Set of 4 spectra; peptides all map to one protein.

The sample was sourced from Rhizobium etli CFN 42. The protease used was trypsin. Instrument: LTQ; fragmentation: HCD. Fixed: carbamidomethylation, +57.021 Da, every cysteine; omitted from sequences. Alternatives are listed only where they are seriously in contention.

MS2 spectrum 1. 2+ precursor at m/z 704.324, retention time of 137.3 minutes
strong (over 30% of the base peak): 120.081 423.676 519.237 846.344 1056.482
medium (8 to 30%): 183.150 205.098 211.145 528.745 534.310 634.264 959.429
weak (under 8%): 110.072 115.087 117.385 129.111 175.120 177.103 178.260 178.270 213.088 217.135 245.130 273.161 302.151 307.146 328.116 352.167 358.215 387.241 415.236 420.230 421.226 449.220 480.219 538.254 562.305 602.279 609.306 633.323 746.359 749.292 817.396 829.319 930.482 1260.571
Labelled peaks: y1 at 175.120, y4 at 519.237, y5 at 634.264, y6 at 749.292, y7 at 846.344, y7++ at 423.676, y8 at 959.429, y8++ at 480.219, y9 at 1056.482, y9++ at 528.745, y10++ at 602.279, y11 at 1260.571, b2 at 205.098, b3 at 352.167, b4 at 449.220, b5 at 562.305, y7-NH3 at 829.319, a2 at 177.103, a4 at 421.226, a5 at 534.310, int PL-CO at 183.150, int PL at 211.145, int PD at 213.088, int FP-CO at 217.135, int FP at 245.130, int GFP at 302.151, int PDD at 328.116, int FPL at 358.215, int GFPL at 415.236, int PLPDD at 538.254, imm. F at 120.081
Candidate: FGFPLPDDPSCR - 99%

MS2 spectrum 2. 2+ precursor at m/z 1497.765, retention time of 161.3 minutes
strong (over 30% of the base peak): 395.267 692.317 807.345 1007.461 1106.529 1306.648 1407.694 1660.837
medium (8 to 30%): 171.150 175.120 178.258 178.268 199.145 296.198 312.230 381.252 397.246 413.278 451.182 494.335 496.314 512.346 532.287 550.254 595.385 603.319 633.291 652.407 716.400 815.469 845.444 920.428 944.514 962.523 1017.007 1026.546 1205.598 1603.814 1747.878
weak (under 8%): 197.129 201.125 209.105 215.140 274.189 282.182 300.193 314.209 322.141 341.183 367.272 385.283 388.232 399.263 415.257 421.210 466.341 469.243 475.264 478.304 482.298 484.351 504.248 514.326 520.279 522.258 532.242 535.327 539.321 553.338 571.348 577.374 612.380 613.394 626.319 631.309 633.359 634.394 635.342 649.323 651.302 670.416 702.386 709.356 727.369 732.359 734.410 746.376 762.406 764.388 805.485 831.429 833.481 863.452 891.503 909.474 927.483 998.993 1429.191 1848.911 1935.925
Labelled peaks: y1 at 175.120, y2 at 274.189, y3 at 388.232, y4 at 475.264, y5 at 532.287, y6 at 692.317, y7 at 807.345, y8 at 920.428, y9 at 1007.461, y10 at 1106.529, y11 at 1205.598, y12 at 1306.648, y13 at 1407.694, y15 at 1603.814, y16 at 1660.837, y17 at 1747.878, y18 at 1848.911, y20++ at 1017.007, b2 at 199.145, b3 at 312.230, b4 at 413.278, b5 at 512.346, b6 at 613.394, b7 at 670.416, b8 at 833.481, b9 at 962.523, b4-H2O at 395.267, b5-H2O at 494.335, b6-H2O at 595.385, b7-H2O at 652.407, b8-H2O at 815.469, b9-H2O at 944.514, a2 at 171.150, a4 at 385.283, a5 at 484.351, a8 at 805.485, int PV at 197.129, int TV at 201.125, int LT at 215.140, int TVV-H2O at 282.182, int VLT-H2O at 296.198, int TVV at 300.193, int VLT at 314.209, int TGY at 322.141, int SGPV at 341.183, int VVSL at 399.263, int LTVT at 415.257, int VTGY at 421.210, int TGYE at 451.182
Candidate: VVLTVTGYEPSTSGPVTTVVSLDCGSNVR - 99%

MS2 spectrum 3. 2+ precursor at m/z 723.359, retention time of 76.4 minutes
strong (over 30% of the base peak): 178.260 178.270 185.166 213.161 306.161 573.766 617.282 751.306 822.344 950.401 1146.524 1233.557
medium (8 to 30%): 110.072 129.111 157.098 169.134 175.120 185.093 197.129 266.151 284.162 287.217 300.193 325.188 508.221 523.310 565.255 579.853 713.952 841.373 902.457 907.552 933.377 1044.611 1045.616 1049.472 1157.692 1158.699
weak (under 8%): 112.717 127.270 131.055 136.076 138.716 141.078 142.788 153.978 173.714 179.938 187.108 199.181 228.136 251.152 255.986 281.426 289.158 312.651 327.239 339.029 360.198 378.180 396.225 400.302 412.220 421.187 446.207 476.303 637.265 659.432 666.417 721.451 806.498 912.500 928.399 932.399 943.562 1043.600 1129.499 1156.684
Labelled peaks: y1 at 175.120, y2 at 306.161, y3 at 421.187, y4 at 508.221, y5 at 637.265, y6 at 751.306, y7 at 822.344, y8 at 950.401, y9 at 1049.472, y10 at 1146.524, y10++ at 573.766, y11 at 1233.557, y11++ at 617.282, b2 at 213.161, b3 at 300.193, y8-H2O at 932.399, y8-NH3 at 933.377, y10-NH3 at 1129.499, y10-NH3++ at 565.255, a2 at 185.166, int SP-CO at 157.098, int PV-CO at 169.134, int SP at 185.093, int VS at 187.108, int PV at 197.129, int VQ at 228.136, int VSP-H2O at 266.151, int VSP at 284.162, int PVQ at 325.188, int PVQA at 396.225, int SPVQ at 412.220
Candidate: IVSPVQANESDMR - 99%

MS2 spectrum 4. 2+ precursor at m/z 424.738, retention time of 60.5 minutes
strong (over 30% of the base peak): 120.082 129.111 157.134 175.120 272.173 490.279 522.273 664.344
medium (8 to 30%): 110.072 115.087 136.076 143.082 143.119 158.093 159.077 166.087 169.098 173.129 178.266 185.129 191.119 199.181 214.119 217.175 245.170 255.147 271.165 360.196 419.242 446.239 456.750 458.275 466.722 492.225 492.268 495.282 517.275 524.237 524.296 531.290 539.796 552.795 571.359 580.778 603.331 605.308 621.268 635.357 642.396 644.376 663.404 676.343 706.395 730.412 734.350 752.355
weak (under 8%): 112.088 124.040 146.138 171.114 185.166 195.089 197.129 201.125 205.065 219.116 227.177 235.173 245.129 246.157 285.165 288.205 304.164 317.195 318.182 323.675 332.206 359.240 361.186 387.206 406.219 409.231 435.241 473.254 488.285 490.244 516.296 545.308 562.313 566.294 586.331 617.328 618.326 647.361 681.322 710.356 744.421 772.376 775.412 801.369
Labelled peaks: y1 at 175.120, y2 at 288.205, y3 at 435.241, y4 at 522.273, y5 at 635.357, y5++ at 318.182, y6 at 706.395, b2 at 143.082, b3 at 214.119, y1-NH3 at 158.093, y4-CH4SO at 458.275, y5-CH4SO at 571.359, y5-NH3 at 618.326, y6-CH4SO at 642.396, a2 at 115.087, imm. R-NH3 at 112.088
Candidate: AAALSM[Oxidation]LR - 99%

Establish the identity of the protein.
Uncharacterized protein (RHE_PD00077, Q8KL06).

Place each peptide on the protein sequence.
AAALSMLR (13-20), IVSPVQANESDMR (21-33), VVLTVTGYEPSTSGPVTTVVSLDCGSNVR (59-87), FGFPLPDDPSCR (111-122).

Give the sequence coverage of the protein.
41%, that is 62 of 151 residues.